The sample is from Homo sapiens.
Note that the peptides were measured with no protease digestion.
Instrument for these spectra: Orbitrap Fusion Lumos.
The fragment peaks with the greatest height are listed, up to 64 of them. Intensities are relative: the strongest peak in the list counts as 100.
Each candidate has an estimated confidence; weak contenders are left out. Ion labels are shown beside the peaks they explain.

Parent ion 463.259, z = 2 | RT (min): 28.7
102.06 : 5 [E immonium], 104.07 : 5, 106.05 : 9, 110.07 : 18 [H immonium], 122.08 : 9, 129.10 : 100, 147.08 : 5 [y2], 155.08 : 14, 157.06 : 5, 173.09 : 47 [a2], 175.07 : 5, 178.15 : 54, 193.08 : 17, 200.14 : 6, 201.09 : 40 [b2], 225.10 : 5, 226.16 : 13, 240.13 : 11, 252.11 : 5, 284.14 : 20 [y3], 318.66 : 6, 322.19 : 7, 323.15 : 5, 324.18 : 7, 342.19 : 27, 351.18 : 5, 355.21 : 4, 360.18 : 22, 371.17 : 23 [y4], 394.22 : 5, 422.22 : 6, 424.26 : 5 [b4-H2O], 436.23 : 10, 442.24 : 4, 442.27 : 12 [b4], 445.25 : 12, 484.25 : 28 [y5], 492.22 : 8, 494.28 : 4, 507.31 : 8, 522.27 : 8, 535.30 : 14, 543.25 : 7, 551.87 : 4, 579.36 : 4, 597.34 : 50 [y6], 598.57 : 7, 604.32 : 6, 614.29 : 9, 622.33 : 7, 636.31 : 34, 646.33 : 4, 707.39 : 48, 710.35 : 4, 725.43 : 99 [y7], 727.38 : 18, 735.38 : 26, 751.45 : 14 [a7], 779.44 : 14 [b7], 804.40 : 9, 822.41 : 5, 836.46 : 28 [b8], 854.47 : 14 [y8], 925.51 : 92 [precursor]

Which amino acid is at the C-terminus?
Alanine, written A.

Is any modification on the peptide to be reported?
No, none.

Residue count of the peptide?
A total of 9 residues.

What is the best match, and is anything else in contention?
AEKLLSHGA, near certain
Likely co-fragmented peptide: AEIAHNVSS/2 at m/z 464.23, with y1 106.05, y2 193.08, b5 522.27, y5 543.25, y6 614.29, b6 636.31, y7 727.38, b7 735.38, b8 822.41